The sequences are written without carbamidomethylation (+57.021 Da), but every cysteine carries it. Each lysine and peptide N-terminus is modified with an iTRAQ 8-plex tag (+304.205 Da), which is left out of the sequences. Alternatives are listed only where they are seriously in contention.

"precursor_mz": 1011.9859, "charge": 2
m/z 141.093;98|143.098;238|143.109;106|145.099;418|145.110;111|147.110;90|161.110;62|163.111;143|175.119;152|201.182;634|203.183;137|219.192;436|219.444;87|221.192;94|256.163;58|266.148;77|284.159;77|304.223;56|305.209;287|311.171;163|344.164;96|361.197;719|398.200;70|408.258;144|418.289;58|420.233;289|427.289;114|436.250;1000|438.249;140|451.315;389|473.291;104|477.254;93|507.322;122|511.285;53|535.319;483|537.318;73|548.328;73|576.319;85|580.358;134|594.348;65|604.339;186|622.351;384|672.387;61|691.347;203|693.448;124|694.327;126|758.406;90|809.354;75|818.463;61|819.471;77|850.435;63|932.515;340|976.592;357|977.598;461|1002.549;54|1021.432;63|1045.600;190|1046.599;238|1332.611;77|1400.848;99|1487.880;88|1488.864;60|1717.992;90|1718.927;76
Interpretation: DGVDTPLPDDAFDWR [very strong, 99%]
Mods: only the fixed ones
Elemental formula: C83[13C]7H131N22[15N]O30
Theoretical neutral mass: 2021.9637 Da
Mass error: -3.2 ppm
From protein: Putative peroxisomal N(1)-acetyl-spermine/spermidine oxidase-like isoform X1 (C7M84_021663, A0A423U8D3)
Organism: Penaeus vannamei
Observed mass: 2021.957 Da
Cleavage: one end was not made by the enzyme
Order not fixed by the main ion series: T5-L7, P8-D9, A11-D13
Explained peaks: y1 at 175.119; cleaved tag at 305.209; y2 at 361.197; b1 at 420.233; b2 at 477.254; a3 at 548.328; b3 at 576.319; b4 at 691.347; y5 at 694.327; y6 at 809.354; b7 at 1002.549; y8 at 1021.432; y11 at 1332.611

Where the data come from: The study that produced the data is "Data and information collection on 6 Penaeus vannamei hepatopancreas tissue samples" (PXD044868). The sample was sourced from Penaeus vannamei. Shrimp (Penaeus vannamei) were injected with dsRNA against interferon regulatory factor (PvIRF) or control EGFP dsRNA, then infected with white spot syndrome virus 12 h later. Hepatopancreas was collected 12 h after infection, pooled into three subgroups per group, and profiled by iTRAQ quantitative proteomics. The sample: material: hepatopancreas; treatment: white spot syndrome virus infection; time: 12 h post infection. The proteins had been digested by trypsin. The measurements were made on Q Exactive HF.